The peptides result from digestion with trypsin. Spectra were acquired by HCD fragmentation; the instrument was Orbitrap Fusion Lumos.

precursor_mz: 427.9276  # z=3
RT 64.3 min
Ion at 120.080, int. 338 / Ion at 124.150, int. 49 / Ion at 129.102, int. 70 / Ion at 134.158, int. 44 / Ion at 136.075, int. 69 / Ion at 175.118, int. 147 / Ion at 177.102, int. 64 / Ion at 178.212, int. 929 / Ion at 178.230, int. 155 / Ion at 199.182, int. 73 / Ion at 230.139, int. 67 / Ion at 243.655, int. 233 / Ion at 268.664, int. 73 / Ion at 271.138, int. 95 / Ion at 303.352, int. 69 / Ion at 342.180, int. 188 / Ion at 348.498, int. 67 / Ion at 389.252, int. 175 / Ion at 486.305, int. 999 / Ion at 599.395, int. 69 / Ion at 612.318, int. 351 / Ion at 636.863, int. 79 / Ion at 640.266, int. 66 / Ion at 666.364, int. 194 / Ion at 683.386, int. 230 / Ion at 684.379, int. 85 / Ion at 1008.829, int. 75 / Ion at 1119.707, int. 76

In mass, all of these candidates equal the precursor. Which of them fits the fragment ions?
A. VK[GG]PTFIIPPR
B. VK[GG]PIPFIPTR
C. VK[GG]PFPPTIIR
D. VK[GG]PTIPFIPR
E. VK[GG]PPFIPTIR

Candidate E.

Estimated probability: 99%
Fragment matches:
ion	m/z
immonium F	120.08
y1	175.12
y4++	243.66
b4++	268.66
int(PPF)	342.18
y3	389.25
y4	486.31
y5	599.40
b5-NH3	666.36
b5	683.39